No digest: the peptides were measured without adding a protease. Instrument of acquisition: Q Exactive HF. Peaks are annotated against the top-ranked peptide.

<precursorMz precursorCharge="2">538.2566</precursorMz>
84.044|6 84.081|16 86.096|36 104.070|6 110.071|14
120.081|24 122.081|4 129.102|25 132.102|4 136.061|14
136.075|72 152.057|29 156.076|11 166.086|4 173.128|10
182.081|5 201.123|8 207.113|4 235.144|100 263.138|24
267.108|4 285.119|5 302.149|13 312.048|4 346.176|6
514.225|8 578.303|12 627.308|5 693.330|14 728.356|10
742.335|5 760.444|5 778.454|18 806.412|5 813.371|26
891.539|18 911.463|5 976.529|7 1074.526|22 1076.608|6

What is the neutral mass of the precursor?
With 1.00728 as the proton mass, (m/z − 1.00728) × 2 = 1074.499 Da.

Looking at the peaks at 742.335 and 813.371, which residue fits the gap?
A gap of 71.036 fits alanine (A), residue mass 71.037.

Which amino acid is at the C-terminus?
That is histidine (H).

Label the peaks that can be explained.
156.076	y1
285.119	y2
514.225	y4
627.308	y5
742.335	y6
813.371	y7
263.138	b2
267.108	y2-H2O
235.144	a2
84.044	E-H2O immonium
86.096	L/I immonium
110.071	H immonium
136.075	Y immonium

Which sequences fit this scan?
YVADITQEH, confident

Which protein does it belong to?
Hippocampus abundant transcript 1 protein (MFSD14A, Q96MC6, Homo sapiens), residues 146 to 154.

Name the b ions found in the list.
b2.

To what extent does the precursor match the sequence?
The calculated m/z comes out at 538.2564, for an error of +0.4 ppm.

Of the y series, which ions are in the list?
y1, y2, y4, y5, y6 and y7.